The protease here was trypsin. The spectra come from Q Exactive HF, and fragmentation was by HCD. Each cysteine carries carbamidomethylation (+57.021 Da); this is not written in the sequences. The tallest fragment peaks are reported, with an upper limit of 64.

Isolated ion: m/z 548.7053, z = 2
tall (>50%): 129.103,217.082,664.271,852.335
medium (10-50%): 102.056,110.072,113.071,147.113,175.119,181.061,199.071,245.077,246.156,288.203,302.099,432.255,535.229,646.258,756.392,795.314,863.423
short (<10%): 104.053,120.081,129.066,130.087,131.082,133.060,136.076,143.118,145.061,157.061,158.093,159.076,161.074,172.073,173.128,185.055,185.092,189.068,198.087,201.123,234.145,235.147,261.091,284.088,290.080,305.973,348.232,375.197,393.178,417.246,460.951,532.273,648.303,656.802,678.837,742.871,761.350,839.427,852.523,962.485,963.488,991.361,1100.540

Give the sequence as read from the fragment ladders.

The precursor sits at m/z 548.7053 with charge 2+, so the neutral mass is 1095.396 Da.

Reading the y ions from the C-terminus, with water plus a proton (19.018) as the start:
y1 175.119: +156.101 = R
y2 246.156: +71.037 = A
y3 375.197: +129.041 = E
y4 535.229: +160.032 = C(+57.02)
y5 664.271: +129.042 = E
y6 795.314: +131.043 = M
y7 852.335: +57.021 = G
Last y ion to MH+: 244.07 = a gap consistent with D + E, or M(+15.99) + P

b ions, from the N-terminus, starting at a proton (1.007):
b2 245.077: +244.070 = a gap consistent with D + E, or M(+15.99) + P
b3 302.099: +57.022 = G

From these steps alone: (244.070 Da)GMECEAR.

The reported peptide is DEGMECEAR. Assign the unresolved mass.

- DE: calculated 244.070, observed 244.070
Calculated mass 1095.396 Da; observed 1095.396 Da.

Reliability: near certain
Fragment matches: y(7)+ (852.335) | a(2)+ (217.082) | y(5)+ (664.271) | b(3)+ (302.099) | b(2)+ (245.077) | y(4)+ (535.229) | y(1)+ (175.119) | y(2)+ (246.156) | y(6)+ (795.314) | E immonium (102.056) | y(5)-H2O+ (646.258) | int. GM-CO (161.074) | y(3)+ (375.197) | y(1)-NH3+ (158.093) | b(3)-H2O+ (284.088) | int. GM (189.068) | M immonium (104.053) | int. ME (261.091) | int. EC (290.080)